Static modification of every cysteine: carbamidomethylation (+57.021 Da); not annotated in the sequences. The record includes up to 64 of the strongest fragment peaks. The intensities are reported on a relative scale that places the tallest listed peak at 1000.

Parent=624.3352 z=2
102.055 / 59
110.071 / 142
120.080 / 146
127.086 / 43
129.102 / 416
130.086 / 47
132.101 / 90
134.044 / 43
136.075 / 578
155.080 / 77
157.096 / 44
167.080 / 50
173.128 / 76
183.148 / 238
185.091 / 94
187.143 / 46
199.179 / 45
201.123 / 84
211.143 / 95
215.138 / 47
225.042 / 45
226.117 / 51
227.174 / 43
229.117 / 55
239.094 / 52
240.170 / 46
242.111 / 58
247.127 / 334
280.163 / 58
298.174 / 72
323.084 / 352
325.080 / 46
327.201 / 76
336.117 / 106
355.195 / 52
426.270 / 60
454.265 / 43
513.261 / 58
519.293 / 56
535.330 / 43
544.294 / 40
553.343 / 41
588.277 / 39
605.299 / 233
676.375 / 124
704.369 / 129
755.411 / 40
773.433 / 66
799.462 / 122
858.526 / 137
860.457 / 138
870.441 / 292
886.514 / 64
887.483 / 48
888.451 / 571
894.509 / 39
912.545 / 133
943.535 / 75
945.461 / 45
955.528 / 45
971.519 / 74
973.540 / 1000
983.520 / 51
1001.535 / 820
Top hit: DGYIRVPSILD
Probability correct: 0.99
Modifications: none; Calculated mass: 1246.6558 Da; Mass error: +0.1 ppm; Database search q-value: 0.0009
Assigned peaks:
134.044  y1
247.127  y2
544.294  y5
799.462  y7
912.545  y8
336.117  b3
605.299  b5
704.369  b6
888.451  b8
1001.535  b9
229.117  y2-H2O
588.277  b5-NH3
870.441  b8-H2O
983.520  b9-H2O
676.375  a6
860.457  a8
973.540  a9
157.096  internal PS-CO
167.080  internal PS-H2O
173.128  internal SI-CO
185.091  internal PS
199.179  internal IL-CO
201.123  internal SI
227.174  internal IL
280.163  internal PSI-H2O
298.174  internal PSI
136.075  immonium Y

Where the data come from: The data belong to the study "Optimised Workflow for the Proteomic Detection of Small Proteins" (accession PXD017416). Sample from Bacillus subtilis subsp. subtilis str. 168. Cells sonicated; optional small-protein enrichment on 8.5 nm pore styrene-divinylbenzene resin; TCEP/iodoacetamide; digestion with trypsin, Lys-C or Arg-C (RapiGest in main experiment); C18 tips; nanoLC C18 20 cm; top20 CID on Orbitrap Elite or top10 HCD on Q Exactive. The sample: strain: 168 trp+; material: cells (intracellular proteins); extract: Lys-C digest; method: Q Exactive, HCD. Digestion protease: trypsin. MS/MS fragmentation: HCD.